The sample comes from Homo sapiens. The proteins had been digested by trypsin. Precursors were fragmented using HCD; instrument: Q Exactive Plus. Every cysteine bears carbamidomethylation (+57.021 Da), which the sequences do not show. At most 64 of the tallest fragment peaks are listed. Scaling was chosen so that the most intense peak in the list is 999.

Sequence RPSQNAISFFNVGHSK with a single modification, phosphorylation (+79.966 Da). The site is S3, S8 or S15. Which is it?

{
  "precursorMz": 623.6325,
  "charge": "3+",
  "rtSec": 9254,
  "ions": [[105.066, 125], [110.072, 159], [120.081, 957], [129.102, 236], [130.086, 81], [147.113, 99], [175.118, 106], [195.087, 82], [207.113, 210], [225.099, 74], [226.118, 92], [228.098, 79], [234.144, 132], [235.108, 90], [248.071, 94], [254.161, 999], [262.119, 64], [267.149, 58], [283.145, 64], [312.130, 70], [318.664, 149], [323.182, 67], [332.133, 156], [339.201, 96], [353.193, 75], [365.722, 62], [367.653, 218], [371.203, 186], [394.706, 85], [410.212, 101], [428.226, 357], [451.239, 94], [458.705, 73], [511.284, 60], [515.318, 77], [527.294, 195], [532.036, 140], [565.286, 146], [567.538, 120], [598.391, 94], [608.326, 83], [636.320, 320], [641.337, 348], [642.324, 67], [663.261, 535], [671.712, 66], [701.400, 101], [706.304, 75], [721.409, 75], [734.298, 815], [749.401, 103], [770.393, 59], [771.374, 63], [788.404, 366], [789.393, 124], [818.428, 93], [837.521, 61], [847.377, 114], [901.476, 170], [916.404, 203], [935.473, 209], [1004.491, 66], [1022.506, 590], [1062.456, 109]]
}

RPS(+79.97)QNAISFFNVGHSK, with S3 as the site. There is a fit between b5 at 663.261, b6 at 734.298 and y9 at 1022.506 and S3, and none between b5 at 663.261, b6 at 734.298 and y9 at 1022.506 and S8. Supporting ion data: b5 at 663.261, b6 at 734.298 and y9 at 1022.506. Fit: S3, not S15.

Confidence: 0.99
Identified fragments: [(254.161, "b2"), (120.081, "immonium F"), (734.298, "b6"), (1022.506, "y9"), (663.261, "b5"), (788.404, "y7"), (428.226, "y4"), (641.337, "y6"), (636.320, "b6-H3PO4"), (129.102, "y1-H2O"), (367.653, "b6²⁺"), (207.113, "int SF-CO"), (935.473, "y8"), (916.404, "b8-H2O"), (527.294, "y5"), (371.203, "y3"), (110.072, "immonium H"), (332.133, "b5²⁺"), (318.664, "b6-H3PO4²⁺"), (565.286, "b5-H3PO4"), (234.144, "y2"), (847.377, "b7"), (749.401, "b7-H3PO4"), (410.212, "y4-H2O"), (147.113, "y1"), (451.239, "b4-H3PO4"), (235.108, "int SF"), (394.706, "y7²⁺"), (195.087, "int GH"), (130.086, "y1-NH3"), (353.193, "y3-H2O"), (706.304, "a6"), (225.099, "int HS"), (458.705, "b8-H2O²⁺"), (323.182, "b3-H3PO4"), (1004.491, "y9-H2O"), (283.145, "b5-H3PO4²⁺"), (262.119, "int FN"), (771.374, "y7-NH3"), (770.393, "y7-H2O")]